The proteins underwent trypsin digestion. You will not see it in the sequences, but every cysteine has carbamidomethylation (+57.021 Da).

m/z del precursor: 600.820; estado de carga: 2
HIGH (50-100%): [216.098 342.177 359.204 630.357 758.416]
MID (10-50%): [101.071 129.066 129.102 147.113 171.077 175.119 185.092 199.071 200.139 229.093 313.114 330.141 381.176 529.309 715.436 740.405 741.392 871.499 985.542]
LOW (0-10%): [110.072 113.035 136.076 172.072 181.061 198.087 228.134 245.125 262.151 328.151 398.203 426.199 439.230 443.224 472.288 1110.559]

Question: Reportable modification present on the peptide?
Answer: No, nothing to report.

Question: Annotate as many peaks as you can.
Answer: 175.12 (y1+) | 262.15 (y2+) | 359.20 (y3+) | 472.29 (y4+) | 529.31 (y5+) | 630.36 (y6+) | 758.42 (y7+) | 871.50 (y8+) | 985.54 (y9+) | 216.10 (b2+) | 330.14 (b3+) | 443.22 (b4+) | 245.13 (y2-NH3+) | 342.18 (y3-NH3+) | 740.41 (y7-H2O+) | 741.39 (y7-NH3+) | 198.09 (b2-H2O+) | 199.07 (b2-NH3+) | 313.11 (b3-NH3+) | 426.20 (b4-NH3+) | 185.09 (int. PS) | 200.14 (int. NL-CO) | 228.13 (int. NL) | 229.09 (int. NN) | 101.07 (Imm-Q)

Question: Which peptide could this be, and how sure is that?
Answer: TNNLQTGIPSR
Estimated probability: 0.99

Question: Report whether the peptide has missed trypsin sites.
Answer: Missed sites: 0.

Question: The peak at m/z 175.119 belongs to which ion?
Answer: For m/z 175.119, the assignment is y1+: the last residue (R), charge 1+.

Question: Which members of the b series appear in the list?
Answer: b2, b3 and b4.

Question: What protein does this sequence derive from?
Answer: Ig-like domain-containing protein (A0ABK0L674), residues 54 to 64; number of other genes with the same peptide: 6.